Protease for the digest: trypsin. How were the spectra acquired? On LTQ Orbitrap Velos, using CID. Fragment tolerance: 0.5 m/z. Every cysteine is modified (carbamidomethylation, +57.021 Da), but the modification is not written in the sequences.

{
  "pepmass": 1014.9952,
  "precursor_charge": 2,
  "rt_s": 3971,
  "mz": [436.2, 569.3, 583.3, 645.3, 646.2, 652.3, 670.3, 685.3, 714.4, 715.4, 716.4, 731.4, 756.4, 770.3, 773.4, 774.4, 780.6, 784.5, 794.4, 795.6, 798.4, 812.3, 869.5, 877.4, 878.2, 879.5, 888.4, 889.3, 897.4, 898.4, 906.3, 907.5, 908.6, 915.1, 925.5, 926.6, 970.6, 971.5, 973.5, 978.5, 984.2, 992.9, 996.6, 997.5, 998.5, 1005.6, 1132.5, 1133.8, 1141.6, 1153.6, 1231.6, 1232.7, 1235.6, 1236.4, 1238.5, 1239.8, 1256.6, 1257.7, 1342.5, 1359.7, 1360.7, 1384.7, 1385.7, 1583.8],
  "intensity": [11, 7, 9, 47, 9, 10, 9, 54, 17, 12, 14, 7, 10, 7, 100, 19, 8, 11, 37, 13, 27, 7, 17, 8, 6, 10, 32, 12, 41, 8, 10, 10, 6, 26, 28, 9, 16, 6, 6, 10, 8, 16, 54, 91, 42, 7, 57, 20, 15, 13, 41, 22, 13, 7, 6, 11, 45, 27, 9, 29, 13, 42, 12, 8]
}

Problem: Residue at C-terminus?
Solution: R (arginine).

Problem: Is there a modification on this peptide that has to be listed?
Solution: No, there is none to report.

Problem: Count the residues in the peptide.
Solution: The peptide is 19 residues long.

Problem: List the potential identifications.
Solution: TVSGTSHQVLMDGAPLMER
Probability correct: 0.99
Next best: none in contention

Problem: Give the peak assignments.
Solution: y5 (645.3) | y5 iso1 (646.2) | b7-H2O (652.3) | b7 (670.3) | y6 (716.4) | y7-NH3 (756.4) | a8 (770.3) | y7 (773.4) | y7 iso1 (774.4) | b8 (798.4) | b9-H2O (879.5) | y8 (888.4) | y8 iso1 (889.3) | b9 (897.4) | b9 iso1 (898.4) | y17^2 (915.1) | y10 (1132.5) | b11 (1141.6) | y11 (1231.6) | y11 iso1 (1232.7) | b12-H2O (1238.5) | b12 (1256.6) | b12 iso1 (1257.7) | y12-NH3 (1342.5) | y12 (1359.7) | y12 iso1 (1360.7) | b14 (1384.7) | b14 iso1 (1385.7) | y14 (1583.8)

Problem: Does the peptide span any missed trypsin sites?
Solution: No site was missed.

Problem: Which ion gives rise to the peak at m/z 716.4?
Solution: Ion y6 is the peak at m/z 716.4: the last 6 residues (APLMER), charge 1+.